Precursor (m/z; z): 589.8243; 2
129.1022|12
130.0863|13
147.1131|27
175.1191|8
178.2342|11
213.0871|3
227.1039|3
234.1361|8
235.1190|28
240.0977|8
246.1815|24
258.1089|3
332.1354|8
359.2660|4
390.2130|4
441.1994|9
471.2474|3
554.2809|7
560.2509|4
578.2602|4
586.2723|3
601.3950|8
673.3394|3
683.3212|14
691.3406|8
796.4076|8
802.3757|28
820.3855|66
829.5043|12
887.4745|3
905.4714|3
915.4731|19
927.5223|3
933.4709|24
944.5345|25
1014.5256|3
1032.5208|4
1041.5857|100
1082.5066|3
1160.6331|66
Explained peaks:
  129.1022 y1-18
  130.0863 y1-17
  147.1131 y1
  213.0871 internal-PD
  235.1190 b2
  246.1815 y2
  332.1354 b3-18
  359.2660 y3
  441.1994 internal-PDLD
  471.2474 internal-LDIE
  554.2809 internal-PDLDI
  560.2509 b5-18
  578.2602 b5
  601.3950 y5
  673.3394 b6-18
  683.3212 internal-PDLDIE
  691.3406 b6
  802.3757 b7-18
  820.3855 b7
  829.5043 y7
  905.4714 a8
  933.4709 b8
  944.5345 y8
  1014.5256 b9-18
  1041.5857 y9
Rank 1: HPDLDIEIVK (near certain, 99%)
Precursor mass error: -0.2 ppm; Share of listed intensity explained: 74%; Bond coverage: 8 of 9; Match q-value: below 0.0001; Measured neutral mass: 1177.634 Da; Residues whose order the peaks leave open: L4-D5

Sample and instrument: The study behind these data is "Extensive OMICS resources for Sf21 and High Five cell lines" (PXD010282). The study's record names Spodoptera frugiperda and Trichoplusia ni. Sample details: strain: High Five; material: cells; extract: tryptic peptides, high pH reversed-phase prefractionated; method: MaxQuant Andromeda peak list, HCD FTMS. The protease used was trypsin. Multiply charged fragments may be listed at their singly charged m/z, since the data were charge-deconvoluted.